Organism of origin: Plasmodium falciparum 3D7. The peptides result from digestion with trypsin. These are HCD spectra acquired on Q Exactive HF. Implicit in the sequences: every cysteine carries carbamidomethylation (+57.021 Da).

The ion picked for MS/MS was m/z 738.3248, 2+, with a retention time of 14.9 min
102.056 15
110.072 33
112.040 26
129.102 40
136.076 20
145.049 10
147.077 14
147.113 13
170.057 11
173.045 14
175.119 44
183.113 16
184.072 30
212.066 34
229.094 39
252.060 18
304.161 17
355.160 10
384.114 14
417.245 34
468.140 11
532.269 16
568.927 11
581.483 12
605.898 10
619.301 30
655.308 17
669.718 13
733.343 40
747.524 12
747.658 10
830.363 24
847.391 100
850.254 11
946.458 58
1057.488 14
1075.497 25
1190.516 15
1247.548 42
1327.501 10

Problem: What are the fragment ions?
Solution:
mz,ion
102.06,E immonium
175.12,y(1)
212.07,b(2)-NH3
229.09,b(2)
304.16,y(2)
384.11,b(4)-NH3
417.25,y(3)
532.27,y(4)
619.30,y(5)
733.34,y(6)
830.36,y(7)-NH3
847.39,y(7)
946.46,y(8)
1057.49,y(9)-H2O
1075.50,y(9)
1190.52,y(10)
1247.55,y(11)

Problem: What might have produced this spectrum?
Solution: NNGDEVNNSDIER
Conf.: high, 99%